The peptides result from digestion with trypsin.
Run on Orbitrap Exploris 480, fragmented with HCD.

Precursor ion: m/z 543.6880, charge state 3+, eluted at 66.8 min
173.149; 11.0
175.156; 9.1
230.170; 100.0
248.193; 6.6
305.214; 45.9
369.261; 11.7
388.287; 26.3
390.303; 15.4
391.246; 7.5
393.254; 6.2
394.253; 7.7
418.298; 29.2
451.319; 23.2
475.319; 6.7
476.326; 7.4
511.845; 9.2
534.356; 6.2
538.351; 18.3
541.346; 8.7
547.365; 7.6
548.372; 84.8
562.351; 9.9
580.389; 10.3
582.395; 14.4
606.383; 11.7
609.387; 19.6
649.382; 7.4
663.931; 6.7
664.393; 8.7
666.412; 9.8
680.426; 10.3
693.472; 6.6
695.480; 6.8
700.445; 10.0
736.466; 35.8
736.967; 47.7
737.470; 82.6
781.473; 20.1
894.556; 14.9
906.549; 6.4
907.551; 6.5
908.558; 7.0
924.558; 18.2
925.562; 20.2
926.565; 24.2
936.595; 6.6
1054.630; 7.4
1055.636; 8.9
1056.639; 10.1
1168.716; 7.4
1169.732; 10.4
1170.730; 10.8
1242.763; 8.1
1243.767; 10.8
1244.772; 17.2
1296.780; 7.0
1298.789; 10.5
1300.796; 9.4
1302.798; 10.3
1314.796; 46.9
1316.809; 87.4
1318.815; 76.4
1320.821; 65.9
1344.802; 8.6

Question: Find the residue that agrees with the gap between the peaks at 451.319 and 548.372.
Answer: The gap is 97.053, which matches proline (P), residue mass 97.053.

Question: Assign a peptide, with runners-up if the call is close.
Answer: [+304.2071]-LGSSK[+304.2071]PK[+304.2071]
Estimated probability: 99%

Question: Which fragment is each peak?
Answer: 451.319 [y1] | 548.372 [y2] | 534.356 [y4^2+] | 606.383 [y6^2+] | 418.298 [b1] | 475.319 [b2] | 562.351 [b3] | 649.382 [b4] | 541.346 [b5^2+] | 390.303 [a1] | 305.214 [cleaved tag]

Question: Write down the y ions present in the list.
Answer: y1, y2, y4 and y6.

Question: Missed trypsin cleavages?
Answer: Missed cleavages: none.

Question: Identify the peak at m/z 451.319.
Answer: The signal at m/z 451.319 is annotated y1: the last residue (K), charge 1+.

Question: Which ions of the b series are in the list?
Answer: b1, b2, b3, b4 and b5.